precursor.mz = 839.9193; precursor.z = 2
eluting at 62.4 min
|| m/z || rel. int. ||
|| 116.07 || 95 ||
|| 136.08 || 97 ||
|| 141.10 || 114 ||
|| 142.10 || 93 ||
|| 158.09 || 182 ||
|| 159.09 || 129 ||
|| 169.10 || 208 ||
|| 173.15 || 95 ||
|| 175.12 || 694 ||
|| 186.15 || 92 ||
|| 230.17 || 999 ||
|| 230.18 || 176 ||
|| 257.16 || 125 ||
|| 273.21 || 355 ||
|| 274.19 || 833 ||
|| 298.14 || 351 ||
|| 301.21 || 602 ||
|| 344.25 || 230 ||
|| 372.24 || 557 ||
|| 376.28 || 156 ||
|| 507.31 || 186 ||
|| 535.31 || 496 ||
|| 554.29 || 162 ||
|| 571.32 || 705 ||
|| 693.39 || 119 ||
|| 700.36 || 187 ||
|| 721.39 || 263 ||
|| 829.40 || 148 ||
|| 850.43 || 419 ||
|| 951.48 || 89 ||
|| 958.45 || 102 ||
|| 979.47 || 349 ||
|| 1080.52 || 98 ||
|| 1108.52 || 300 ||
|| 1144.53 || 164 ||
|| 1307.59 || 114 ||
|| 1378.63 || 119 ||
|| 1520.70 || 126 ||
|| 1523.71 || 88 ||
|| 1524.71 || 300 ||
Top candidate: [+229.1629]-AAYWEEEPAEVR (0.99)
Modified residues: a TMT 6/10/11-plex tag on the N-terminus
Precursor mass error: +2.3 ppm
Matched intensity: 89%
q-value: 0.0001
Protein: SEC23-interacting protein (SEC23IP, Q9Y6Y8)
Protein positions: 330-341
Observed mass: 1677.824 Da
Order not fixed by the main ion series: P8-E10
Marked peaks:
m/z 230.17: whole tag
m/z 274.19: y2
m/z 571.32: y5
m/z 175.12: y1
m/z 301.21: b1
m/z 372.24: b2
m/z 535.31: b3
m/z 850.43: b5
m/z 273.21: a1
m/z 298.14: internal-EPA
m/z 979.47: b6
m/z 1108.52: b7
m/z 721.39: b4
m/z 344.25: a2
m/z 169.10: internal-PA
m/z 700.36: y6
m/z 507.31: a3
m/z 158.09: y1-NH3
m/z 1144.53: y9
m/z 554.29: y5-NH3
m/z 829.40: y7
m/z 159.09: immonium W
m/z 257.16: y2-NH3
m/z 693.39: a4
m/z 1378.63: y11
m/z 141.10: internal-PA-CO
m/z 1307.59: y10
m/z 958.45: y8
m/z 1080.52: a7
m/z 136.08: immonium Y
m/z 951.48: a6

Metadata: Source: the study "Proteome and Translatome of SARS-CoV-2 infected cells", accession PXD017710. This sample is of Homo sapiens origin. The sample: run type: fraction series; material: cells; fraction: 1. Proteins were proteolysed with trypsin. Instrument: Q Exactive HF, HCD.